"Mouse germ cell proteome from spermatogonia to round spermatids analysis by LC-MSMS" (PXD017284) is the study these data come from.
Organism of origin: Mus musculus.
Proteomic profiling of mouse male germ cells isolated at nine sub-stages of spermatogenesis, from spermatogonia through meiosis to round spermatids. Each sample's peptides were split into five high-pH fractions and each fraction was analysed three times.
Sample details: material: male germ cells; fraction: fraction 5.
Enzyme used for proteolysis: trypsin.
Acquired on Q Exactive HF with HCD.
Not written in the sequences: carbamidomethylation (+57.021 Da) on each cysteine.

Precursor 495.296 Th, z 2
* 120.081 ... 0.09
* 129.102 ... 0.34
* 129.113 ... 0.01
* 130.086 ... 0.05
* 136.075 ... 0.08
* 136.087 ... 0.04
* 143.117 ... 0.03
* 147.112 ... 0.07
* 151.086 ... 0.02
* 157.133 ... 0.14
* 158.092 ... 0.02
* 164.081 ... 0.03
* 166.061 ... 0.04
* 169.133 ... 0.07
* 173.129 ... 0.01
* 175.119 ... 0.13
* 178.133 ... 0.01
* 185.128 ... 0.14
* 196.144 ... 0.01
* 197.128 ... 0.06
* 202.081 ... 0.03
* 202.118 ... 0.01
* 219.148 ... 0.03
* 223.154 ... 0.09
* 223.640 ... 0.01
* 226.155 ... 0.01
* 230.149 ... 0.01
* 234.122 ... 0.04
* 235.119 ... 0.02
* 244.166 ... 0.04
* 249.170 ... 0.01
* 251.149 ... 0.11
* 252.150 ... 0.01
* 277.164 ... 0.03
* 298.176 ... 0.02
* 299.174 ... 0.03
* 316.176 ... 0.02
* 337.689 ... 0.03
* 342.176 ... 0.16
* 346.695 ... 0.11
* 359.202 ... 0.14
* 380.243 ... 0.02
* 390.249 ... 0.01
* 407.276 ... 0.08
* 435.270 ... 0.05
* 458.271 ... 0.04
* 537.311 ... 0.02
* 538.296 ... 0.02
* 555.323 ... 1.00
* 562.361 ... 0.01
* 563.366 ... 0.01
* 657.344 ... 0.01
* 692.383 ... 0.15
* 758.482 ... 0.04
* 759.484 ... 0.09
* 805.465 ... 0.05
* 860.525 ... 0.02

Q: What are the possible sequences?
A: ALLHPVPSR
Assignment confidence: very strong

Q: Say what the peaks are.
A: 129.113: imm R, 157.133: a(2), 158.092: y(1)-NH3, 169.133: int. PV-CO, 175.119: y(1), 185.128: b(2), 197.128: int. PV, 223.154: int. LH-CO, 235.119: int. HP, 251.149: int. LH, 337.689: y(6)-H2O^2, 342.176: y(3)-NH3, 346.695: y(6)^2, 359.202: y(3), 407.276: a(4), 435.270: b(4), 458.271: y(4), 537.311: y(5)-H2O, 538.296: y(5)-NH3, 555.323: y(5), 692.383: y(6), 805.465: y(7)